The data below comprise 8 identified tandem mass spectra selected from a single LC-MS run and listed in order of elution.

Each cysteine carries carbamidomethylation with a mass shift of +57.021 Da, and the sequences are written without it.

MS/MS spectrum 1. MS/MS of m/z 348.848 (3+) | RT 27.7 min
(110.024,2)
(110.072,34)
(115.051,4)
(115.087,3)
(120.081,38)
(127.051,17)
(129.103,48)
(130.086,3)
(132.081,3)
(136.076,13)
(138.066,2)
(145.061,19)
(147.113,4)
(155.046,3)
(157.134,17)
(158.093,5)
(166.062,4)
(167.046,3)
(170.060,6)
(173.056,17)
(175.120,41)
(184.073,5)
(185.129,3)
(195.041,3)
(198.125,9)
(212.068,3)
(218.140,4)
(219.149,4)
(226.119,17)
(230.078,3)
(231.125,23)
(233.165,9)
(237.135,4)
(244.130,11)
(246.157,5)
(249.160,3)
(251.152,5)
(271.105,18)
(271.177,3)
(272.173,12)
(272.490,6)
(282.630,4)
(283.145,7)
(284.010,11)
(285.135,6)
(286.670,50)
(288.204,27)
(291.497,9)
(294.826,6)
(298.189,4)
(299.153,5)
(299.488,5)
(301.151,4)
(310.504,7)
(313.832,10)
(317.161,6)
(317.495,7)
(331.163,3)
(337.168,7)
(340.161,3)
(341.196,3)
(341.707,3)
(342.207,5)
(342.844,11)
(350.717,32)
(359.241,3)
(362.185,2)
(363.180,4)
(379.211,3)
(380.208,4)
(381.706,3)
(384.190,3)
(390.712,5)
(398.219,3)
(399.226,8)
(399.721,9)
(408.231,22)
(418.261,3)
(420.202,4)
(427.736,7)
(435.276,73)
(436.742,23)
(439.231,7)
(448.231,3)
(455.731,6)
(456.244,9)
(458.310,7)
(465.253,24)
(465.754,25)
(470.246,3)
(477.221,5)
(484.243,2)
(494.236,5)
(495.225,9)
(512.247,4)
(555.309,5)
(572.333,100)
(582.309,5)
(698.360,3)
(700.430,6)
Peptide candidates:
* DGGN[Deamidated]KHFLR: firm, 99%
Chemical formula: C45H69N15O14; Monoisotopic mass: 1043.5148 Da; Protein match: Melanocyte protein PMEL (PMEL, P40967)
Explained peaks: 175.12 y1+, 288.20 y2+, 435.28 y3+, 218.14 y3++, 572.33 y4+, 286.67 y4++, 700.43 y5+, 350.72 y5++, 408.23 y6++, 272.49 y6+++, 436.74 y7++, 291.50 y7+++, 465.25 y8++, 310.50 y8+++, 173.06 b2+, 230.08 b3+, 158.09 y1-NH3+, 271.18 y2-NH3+, 555.31 y4-NH3+, 342.21 y5-NH3++, 399.72 y6-NH3++, 155.05 b2-H2O+, 212.07 b3-H2O+, 145.06 a2+, 342.84 prec-H2O+++, 115.05 internal GG, 244.13 internal N[Deamidated]K, 285.14 internal HF, 301.15 internal GN[Deamidated]K, 398.22 internal HFL, 110.07 imm H, 120.08 imm F, 465.75 y8++ isotope

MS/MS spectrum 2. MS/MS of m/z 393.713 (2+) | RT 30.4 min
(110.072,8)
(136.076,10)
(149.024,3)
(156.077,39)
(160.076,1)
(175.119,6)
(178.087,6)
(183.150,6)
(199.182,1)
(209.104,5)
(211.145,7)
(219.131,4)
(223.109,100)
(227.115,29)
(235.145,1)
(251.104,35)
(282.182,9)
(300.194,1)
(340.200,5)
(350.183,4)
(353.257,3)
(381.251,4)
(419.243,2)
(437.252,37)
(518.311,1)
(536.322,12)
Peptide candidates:
* SYVPLAH: firm, 99%
Chemical formula: C37H55N9O10; Monoisotopic mass: 785.4072 Da; Protein match: Melanocyte protein PMEL (PMEL, P40967)
Explained peaks: 156.08 y1+, 227.12 y2+, 340.20 y3+, 437.25 y4+, 219.13 y4++, 536.32 y5+, 251.10 b2+, 209.10 y2-H2O+, 419.24 y4-H2O+, 223.11 a2+, 183.15 internal PL-CO, 211.15 internal PL, 282.18 internal PLA, 381.25 internal VPLA, 110.07 imm H, 136.08 imm Y

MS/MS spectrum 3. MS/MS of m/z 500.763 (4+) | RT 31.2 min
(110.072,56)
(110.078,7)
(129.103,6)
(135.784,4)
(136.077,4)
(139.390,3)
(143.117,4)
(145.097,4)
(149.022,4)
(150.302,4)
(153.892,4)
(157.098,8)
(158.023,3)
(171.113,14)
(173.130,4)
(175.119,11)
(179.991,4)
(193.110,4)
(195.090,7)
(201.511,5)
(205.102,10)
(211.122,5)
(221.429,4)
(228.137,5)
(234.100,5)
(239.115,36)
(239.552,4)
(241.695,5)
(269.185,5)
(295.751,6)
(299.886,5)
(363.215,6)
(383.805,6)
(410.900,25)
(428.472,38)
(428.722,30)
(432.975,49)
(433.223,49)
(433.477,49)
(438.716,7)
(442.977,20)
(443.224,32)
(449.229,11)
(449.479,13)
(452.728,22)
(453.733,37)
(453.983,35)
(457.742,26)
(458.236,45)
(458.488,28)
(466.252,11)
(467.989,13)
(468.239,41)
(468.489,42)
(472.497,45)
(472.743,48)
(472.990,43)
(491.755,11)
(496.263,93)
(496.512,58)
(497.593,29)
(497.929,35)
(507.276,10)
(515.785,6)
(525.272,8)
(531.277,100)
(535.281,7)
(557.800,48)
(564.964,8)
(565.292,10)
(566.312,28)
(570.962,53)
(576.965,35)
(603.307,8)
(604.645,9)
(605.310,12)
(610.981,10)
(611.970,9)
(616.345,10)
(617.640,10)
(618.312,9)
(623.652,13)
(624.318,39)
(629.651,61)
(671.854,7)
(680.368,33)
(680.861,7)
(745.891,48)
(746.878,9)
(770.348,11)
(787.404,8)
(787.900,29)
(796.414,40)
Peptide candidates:
* LGTHTMEVTVYHRRGSR: firm, 99%
Chemical formula: C84H138N30O25S; Monoisotopic mass: 1999.0170 Da; Protein match: Melanocyte protein PMEL (PMEL, P40967)
Explained peaks: 175.12 y1+, 466.25 y7++, 515.79 y8++, 566.31 y9++, 410.90 y10+++, 680.37 y11++, 745.89 y12++, 497.59 y12+++, 796.41 y13++, 531.28 y13+++, 576.97 y14+++, 432.98 y14++++, 458.24 y15++++, 629.65 y16+++, 171.11 b2+, 770.35 b7+, 535.28 b10++, 457.74 y7-NH3++, 507.28 y8-NH3++, 557.80 y9-NH3++, 671.85 y11-NH3++, 787.40 y13-H2O++, 787.90 y13-NH3++, 143.12 a2+, 496.26 prec-H2O++++, 496.51 prec-NH3++++, 211.12 internal TH-CO, 239.12 internal TH, 110.07 imm H, 136.08 imm Y, 433.22 y14++++ isotope, 433.48 y14++++ 2nd isotope, 458.49 y15++++ isotope, 497.93 y12+++ isotope

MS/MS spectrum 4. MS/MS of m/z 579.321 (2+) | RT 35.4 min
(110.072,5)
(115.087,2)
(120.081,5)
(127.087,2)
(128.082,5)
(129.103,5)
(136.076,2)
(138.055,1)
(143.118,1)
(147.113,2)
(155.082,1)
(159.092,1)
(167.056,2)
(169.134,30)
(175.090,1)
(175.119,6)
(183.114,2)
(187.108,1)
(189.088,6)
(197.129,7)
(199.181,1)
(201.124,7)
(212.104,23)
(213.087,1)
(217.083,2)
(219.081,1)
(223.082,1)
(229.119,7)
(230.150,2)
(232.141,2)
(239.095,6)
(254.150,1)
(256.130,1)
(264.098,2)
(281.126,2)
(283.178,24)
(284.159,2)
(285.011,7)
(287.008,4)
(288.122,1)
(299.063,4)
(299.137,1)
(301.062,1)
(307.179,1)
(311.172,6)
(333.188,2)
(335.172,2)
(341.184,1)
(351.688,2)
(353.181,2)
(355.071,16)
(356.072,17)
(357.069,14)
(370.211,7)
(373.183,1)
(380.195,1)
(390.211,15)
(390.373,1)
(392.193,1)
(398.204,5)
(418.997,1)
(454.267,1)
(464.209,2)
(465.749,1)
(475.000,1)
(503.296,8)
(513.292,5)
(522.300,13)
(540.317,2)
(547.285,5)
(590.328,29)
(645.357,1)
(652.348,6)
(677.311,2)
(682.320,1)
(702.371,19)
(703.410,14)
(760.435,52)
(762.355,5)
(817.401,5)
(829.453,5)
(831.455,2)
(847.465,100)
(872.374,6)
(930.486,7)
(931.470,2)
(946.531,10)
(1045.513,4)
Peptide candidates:
* GGPVSGLSIGTGR: firm, 99%
Chemical formula: C48H84N16O17; Monoisotopic mass: 1156.6200 Da; Protein match: Melanocyte protein PMEL (PMEL, P40967)
Explained peaks: 175.12 y1+, 232.14 y2+, 333.19 y3+, 390.21 y4+, 503.30 y5+, 590.33 y6+, 703.41 y7+, 760.44 y8+, 847.47 y9+, 946.53 y10+, 522.30 y11++, 212.10 b3+, 311.17 b4+, 398.20 b5+, 373.18 y4-NH3+, 829.45 y9-H2O+, 513.29 y11-H2O++, 380.20 b5-H2O+, 283.18 a4+, 370.21 a5+, 127.09 internal GP-CO, 155.08 internal GP, 169.13 internal PV-CO, 183.11 internal LS-H2O, 187.11 internal VS, 197.13 internal PV, 201.12 internal LS, 254.15 internal GPV, 284.16 internal PVS, 341.18 internal GPVS, 454.27 internal PVSGL

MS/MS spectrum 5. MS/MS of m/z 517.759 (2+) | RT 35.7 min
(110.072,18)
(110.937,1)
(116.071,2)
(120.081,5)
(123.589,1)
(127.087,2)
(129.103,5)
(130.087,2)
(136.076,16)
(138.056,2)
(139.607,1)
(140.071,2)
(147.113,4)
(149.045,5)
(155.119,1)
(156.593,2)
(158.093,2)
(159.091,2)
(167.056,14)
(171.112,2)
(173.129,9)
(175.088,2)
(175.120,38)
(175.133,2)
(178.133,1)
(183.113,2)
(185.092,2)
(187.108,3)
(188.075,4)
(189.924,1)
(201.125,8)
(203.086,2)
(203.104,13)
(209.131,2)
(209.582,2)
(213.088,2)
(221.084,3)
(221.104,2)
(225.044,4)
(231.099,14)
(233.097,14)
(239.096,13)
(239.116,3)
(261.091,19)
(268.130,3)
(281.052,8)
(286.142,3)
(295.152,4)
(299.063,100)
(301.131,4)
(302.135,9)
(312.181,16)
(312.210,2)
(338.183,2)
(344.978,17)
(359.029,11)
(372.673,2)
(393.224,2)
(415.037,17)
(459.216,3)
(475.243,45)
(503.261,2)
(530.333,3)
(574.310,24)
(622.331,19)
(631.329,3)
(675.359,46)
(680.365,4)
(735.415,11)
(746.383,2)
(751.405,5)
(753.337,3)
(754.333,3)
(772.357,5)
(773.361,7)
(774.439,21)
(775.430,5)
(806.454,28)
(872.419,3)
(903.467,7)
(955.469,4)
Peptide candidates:
* MEVTVYHR: firm, 99%
Chemical formula: C45H71N13O13S; Monoisotopic mass: 1033.5015 Da; Protein match: Melanocyte protein PMEL (PMEL, P40967)
Explained peaks: 175.12 y1+, 312.18 y2+, 475.24 y3+, 574.31 y4+, 675.36 y5+, 338.18 y5++, 903.47 y7+, 261.09 b2+, 158.09 y1-NH3+, 295.15 y2-NH3+, 233.10 a2+, 110.07 imm H, 136.08 imm Y

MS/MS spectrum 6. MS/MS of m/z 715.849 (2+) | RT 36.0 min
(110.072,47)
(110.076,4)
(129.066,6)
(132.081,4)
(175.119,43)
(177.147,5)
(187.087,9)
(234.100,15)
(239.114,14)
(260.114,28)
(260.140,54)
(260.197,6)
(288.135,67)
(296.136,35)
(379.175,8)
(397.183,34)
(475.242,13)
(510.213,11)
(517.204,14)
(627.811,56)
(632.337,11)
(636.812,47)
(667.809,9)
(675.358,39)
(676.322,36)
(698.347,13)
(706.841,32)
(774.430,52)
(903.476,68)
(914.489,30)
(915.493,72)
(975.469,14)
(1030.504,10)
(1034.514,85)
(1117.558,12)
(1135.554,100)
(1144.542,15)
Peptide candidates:
* GTHTMEVTVYHR: firm, 99%
Chemical formula: C61H95N19O19S; Monoisotopic mass: 1429.6772 Da; Protein match: Melanocyte protein PMEL (PMEL, P40967)
Explained peaks: 175.12 y1+, 475.24 y3+, 675.36 y5+, 774.43 y6+, 903.48 y7+, 1034.51 y8+, 1135.55 y9+, 636.81 y10++, 296.14 b3+, 397.18 b4+, 1117.56 y9-H2O+, 627.81 y10-H2O++, 379.18 b4-H2O+, 510.21 b5-H2O+, 706.84 prec-H2O++, 239.11 internal TH, 110.07 imm H

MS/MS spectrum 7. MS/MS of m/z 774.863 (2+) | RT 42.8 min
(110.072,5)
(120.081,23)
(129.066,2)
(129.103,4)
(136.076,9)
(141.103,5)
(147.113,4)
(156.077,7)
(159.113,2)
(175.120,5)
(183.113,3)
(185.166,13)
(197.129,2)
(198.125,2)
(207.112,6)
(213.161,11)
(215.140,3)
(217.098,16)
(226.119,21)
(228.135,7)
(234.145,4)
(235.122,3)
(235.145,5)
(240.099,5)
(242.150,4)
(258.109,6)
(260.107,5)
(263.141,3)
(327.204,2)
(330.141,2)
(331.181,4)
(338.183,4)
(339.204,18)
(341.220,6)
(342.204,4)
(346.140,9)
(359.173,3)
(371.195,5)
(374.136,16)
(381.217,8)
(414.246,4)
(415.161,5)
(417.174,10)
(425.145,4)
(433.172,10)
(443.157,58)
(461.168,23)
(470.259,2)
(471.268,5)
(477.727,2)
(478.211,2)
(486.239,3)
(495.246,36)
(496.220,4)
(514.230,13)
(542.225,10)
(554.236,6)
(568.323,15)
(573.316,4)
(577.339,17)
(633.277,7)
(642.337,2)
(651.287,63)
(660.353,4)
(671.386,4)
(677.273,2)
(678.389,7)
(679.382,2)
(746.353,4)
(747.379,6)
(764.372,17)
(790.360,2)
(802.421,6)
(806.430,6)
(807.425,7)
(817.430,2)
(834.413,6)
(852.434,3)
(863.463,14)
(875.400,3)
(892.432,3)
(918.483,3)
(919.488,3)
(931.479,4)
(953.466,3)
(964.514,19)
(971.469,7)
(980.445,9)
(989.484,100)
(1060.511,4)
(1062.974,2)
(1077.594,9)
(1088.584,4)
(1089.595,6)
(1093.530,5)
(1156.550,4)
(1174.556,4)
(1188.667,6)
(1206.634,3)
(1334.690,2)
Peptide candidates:
* [Gln->pyro-Glu]-QDFSVPQLPHSSSH: firm, 99%
Chemical formula: C68H97N19O23; Monoisotopic mass: 1547.7005 Da; Protein match: Melanocyte protein PMEL (PMEL, P40967)
Explained peaks: 156.08 y1+, 330.14 y3+, 417.17 y4+, 554.24 y5+, 651.29 y6+, 764.37 y7+, 892.43 y8+, 989.48 y9+, 495.25 y9++, 374.14 b3+, 461.17 b4+, 633.28 y6-H2O+, 875.40 y8-NH3+, 971.47 y9-H2O+, 486.24 y9-H2O++, 443.16 b4-H2O+, 542.23 b5-H2O+, 346.14 a3+, 433.17 a4+, 197.13 internal VP, 198.13 internal PQ-CO, 226.12 internal PQ, 235.12 internal PH, 242.15 internal QL, 339.20 internal PQL, 496.22 internal PHSSS, 573.32 internal PQLPH, 660.35 internal PQLPHS, 110.07 imm H, 120.08 imm F

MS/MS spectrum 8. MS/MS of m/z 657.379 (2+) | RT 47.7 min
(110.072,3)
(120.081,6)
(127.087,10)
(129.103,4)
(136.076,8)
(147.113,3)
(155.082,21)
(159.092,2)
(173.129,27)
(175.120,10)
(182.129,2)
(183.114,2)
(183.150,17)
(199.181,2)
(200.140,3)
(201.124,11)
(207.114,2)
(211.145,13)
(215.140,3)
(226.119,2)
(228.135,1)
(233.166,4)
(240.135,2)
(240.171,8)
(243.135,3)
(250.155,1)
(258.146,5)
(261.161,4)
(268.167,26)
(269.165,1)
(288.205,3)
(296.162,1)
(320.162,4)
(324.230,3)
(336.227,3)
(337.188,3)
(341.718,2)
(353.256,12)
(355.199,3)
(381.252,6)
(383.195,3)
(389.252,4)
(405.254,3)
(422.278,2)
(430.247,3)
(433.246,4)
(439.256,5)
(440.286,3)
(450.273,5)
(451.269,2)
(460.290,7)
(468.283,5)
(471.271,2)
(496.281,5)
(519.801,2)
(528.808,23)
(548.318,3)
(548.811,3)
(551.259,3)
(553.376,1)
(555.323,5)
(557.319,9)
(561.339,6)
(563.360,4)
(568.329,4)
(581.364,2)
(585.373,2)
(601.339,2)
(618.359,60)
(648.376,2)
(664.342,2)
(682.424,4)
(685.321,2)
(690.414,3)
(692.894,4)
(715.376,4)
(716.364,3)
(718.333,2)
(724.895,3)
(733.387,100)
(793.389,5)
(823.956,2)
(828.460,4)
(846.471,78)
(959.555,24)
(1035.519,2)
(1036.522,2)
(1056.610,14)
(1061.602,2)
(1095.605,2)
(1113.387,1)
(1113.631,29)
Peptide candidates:
* SLGPLLDGTATLR: firm, 99%
Chemical formula: C57H100N16O19; Monoisotopic mass: 1312.7351 Da; Protein match: Melanocyte protein PMEL (PMEL, P40967)
Explained peaks: 175.12 y1+, 288.21 y2+, 389.25 y3+, 460.29 y4+, 561.34 y5+, 618.36 y6+, 733.39 y7+, 846.47 y8+, 959.56 y9+, 1056.61 y10+, 528.81 y10++, 1113.63 y11+, 557.32 y11++, 201.12 b2+, 258.15 b3+, 355.20 b4+, 468.28 b5+, 581.36 b6+, 715.38 y7-H2O+, 716.36 y7-NH3+, 828.46 y8-H2O+, 519.80 y10-H2O++, 548.32 y11-H2O++, 548.81 y11-NH3++, 183.11 b2-H2O+, 240.14 b3-H2O+, 337.19 b4-H2O+, 450.27 b5-H2O+, 563.36 b6-H2O+, 173.13 a2+, 440.29 a5+, 553.38 a6+, 648.38 prec-H2O++, 127.09 internal GP-CO, 155.08 internal GP, 183.15 internal PL-CO, 211.15 internal PL, 215.14 internal TL, 268.17 internal LGP, 324.23 internal PLL, 381.25 internal LGPL, 439.26 internal PLLD, 496.28 internal PLLDG

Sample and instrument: Sample: Homo sapiens. Fragmentation mode: HCD.